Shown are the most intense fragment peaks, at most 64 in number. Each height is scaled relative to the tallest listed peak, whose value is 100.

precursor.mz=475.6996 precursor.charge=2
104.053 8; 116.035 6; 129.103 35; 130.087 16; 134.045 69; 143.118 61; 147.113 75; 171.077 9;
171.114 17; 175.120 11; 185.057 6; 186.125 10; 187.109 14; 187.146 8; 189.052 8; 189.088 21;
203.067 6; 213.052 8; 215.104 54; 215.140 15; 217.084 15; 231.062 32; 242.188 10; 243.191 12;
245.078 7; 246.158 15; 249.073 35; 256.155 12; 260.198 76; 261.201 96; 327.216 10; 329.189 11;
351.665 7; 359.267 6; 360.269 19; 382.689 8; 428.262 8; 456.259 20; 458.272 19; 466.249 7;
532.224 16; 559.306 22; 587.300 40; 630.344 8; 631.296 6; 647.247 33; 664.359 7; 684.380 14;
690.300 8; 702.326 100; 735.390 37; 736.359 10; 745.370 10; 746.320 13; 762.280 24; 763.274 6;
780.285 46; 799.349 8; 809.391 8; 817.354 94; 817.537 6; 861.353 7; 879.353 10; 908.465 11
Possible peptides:
1. AVREMDDD	99%
PTMs: none | Calculated monoisotopic mass: 949.3811 Da | Mass error: +3.7 ppm | Matched intensity: 44% | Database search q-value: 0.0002 | Observed mass: 949.385 Da | Order not shown by the fragments: none
Assigned peaks: 702.326 -> b6, 817.354 -> b7, 134.045 -> y1, 143.118 -> a2, 780.285 -> y6, 587.300 -> b5, 249.073 -> y2, 231.062 -> y2-H2O, 762.280 -> y6-H2O, 559.306 -> a5, 456.259 -> b4, 171.114 -> b2, 532.224 -> int REMD, 879.353 -> y7, 327.216 -> b3, 104.053 -> Imm-M, 428.262 -> a4, 799.349 -> b7-H2O, 351.665 -> b6++, 116.035 -> y1-H2O

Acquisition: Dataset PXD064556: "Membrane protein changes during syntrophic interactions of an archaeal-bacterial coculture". The study's record names Nitratidesulfovibrio vulgaris str. Hildenborough and Methanococcus maripaludis S2. Experimental condition: material: whole cells; medium: CCMA medium, anaerobic, 37 °C; time: stationary phase. Proteolysis: trypsin. Measured on Orbitrap Exploris 480 (HCD).